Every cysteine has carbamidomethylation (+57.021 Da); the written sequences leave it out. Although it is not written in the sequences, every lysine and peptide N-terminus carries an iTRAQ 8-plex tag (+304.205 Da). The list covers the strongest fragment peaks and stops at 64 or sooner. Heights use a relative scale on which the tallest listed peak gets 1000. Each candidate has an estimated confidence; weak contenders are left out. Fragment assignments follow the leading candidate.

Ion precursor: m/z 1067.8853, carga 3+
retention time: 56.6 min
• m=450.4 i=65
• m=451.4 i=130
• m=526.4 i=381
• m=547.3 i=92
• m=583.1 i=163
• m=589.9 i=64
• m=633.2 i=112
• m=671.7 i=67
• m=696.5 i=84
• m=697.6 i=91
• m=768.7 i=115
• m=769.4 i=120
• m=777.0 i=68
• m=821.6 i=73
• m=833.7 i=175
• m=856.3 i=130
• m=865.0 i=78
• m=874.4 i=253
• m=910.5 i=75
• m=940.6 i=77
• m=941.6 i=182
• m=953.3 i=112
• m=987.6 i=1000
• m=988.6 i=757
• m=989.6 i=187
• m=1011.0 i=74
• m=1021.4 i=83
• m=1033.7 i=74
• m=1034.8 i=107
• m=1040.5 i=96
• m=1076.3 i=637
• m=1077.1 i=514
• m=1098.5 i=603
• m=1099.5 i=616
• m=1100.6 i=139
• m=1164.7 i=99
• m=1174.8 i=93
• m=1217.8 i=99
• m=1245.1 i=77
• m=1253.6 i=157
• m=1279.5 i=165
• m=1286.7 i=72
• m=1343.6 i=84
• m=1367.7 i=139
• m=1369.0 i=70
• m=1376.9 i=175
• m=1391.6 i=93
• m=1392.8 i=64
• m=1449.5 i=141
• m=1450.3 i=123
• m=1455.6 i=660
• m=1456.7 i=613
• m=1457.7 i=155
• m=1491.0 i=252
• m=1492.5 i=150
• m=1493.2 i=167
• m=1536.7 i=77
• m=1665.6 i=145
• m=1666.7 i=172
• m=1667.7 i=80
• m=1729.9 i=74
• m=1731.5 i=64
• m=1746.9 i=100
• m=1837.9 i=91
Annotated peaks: y1+ +K = 451.4 | y3+ +M[Oxidation]V = 697.6 | y7++ = 526.4 | y8+ +I = 1164.7 | y9+ +D = 1279.5 | y12+ +GLS = 1536.7 | y12++ = 769.4 | y14+ +PI = 1746.9 | y14++ = 874.4 | b4+ = 856.3 | b6+ +NQ = 1098.5 | b8++ +PM[Oxidation] = 671.7 | b9+ +L = 1455.6 | b11+ +PI = 1665.6 | b11++ = 833.7 | b16++ = 1076.3 | b19++ +PGE = 1217.8 | y14-NH3+ = 1729.9 | y14-H2O++ = 865.0 | b5-NH3+ or b14-H2O++ = 953.3 | b9+ iso1 = 1456.7 | b11+ iso1 = 1666.7
Candidate peptides: {"VYCENQPM[Oxidation]LPIGLSDIPGEAM[Oxidation]VK": "90%"}
Modifications: oxidation on M8 and oxidation on M21 | Molecular formula: C126[13C]14H229N33[15N]2O43S3 | Theoretical neutral mass: 3200.6381 Da | Precursor error: -1.3 ppm | Explained intensity: 41% | Bond coverage: 11 of 22 | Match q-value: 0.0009 | Measured neutral mass: 3200.634 Da | Residues the ladder does not order: V1-E4, N5-Q6, P7-M8, P10-I11, G12-S14, P17-E19, M21-V22

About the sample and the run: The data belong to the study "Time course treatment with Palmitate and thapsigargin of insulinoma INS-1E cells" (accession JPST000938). The analysed material came from Rattus rattus. The sample: material: INS-1E insulinoma cells; strain: INS-1E. Cleaved with trypsin. Spectra were recorded on LTQ Orbitrap Velos using CID fragmentation. The fragment scans are low resolution (about ±0.5 m/z).